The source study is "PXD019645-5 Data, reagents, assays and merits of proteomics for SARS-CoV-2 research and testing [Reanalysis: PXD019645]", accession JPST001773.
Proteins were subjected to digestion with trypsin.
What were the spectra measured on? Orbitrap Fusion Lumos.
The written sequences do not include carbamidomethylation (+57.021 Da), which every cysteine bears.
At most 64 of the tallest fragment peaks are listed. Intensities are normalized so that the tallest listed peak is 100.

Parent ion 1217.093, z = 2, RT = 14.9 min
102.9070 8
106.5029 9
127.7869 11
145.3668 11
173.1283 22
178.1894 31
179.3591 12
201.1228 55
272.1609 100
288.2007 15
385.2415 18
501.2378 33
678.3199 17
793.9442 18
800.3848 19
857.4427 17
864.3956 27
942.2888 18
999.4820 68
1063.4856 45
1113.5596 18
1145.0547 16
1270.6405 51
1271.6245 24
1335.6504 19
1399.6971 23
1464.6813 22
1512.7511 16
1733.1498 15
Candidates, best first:
* SLAIVDEELEGTLAQGELNEM[Oxidation]R | 90%
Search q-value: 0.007; Order not shown by the fragments: S1-L2, V5-L13, A14-Q15, G16-E17, L18-R22
Labelled peaks:
* 678.3199 = y5
* 864.3956 = y7
* 1063.4856 = y9
* 201.1228 = b2
* 272.1609 = b3
* 385.2415 = b4
* 501.2378 = y4-CH4SO
* 800.3848 = y7-CH4SO
* 999.4820 = y9-CH4SO
* 1270.6405 = y12-CH4SO
* 173.1283 = a2